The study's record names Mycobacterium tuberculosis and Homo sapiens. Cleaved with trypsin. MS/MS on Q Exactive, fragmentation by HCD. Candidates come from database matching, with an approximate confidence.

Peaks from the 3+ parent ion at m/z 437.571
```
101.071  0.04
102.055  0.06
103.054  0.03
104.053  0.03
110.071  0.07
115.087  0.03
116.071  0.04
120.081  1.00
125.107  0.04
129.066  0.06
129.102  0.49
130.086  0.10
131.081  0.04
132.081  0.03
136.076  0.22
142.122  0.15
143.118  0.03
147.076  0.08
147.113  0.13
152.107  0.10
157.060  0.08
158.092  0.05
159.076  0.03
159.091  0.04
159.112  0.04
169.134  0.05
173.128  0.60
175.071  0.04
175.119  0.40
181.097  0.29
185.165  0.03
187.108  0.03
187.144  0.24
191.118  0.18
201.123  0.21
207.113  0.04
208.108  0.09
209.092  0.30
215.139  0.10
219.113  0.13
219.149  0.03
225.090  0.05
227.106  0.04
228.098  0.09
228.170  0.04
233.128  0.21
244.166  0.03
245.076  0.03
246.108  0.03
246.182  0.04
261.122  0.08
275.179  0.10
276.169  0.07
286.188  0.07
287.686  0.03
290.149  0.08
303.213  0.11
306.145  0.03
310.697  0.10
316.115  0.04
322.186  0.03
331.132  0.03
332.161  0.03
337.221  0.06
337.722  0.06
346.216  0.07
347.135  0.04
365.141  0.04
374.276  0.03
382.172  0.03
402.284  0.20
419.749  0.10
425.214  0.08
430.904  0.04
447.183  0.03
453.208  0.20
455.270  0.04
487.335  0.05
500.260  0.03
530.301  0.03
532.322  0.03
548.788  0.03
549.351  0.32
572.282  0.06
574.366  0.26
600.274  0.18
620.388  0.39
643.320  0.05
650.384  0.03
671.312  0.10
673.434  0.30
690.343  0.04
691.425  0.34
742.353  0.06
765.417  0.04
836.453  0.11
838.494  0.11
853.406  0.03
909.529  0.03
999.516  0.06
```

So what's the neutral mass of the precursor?
Neutral mass: 1309.691 Da; formula: (m/z − 1.00728) × 3.

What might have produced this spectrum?
LTPYADEFKVK, probability 0.99

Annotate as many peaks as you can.
immonium E 102.055, immonium F 120.081, y1-H2O 129.102, y1-NH3 130.086, immonium Y 136.076, y1 147.113, a2 187.144, b2 215.139, y2-H2O 228.170, y2 246.182, internal-ADE 316.115, internal-PYA 332.161, y3 374.276, y8++ 500.260, y9++ 548.788, y5 650.384, y6 765.417, y7 836.453, y8 999.516
Probable co-eluting peptide: QPSSAFAAFVKR (3+), giving y1 175.119, y2 303.213, y3 402.284, y4 549.351, y5 620.388, y6 691.425, y7 838.494, y8 909.529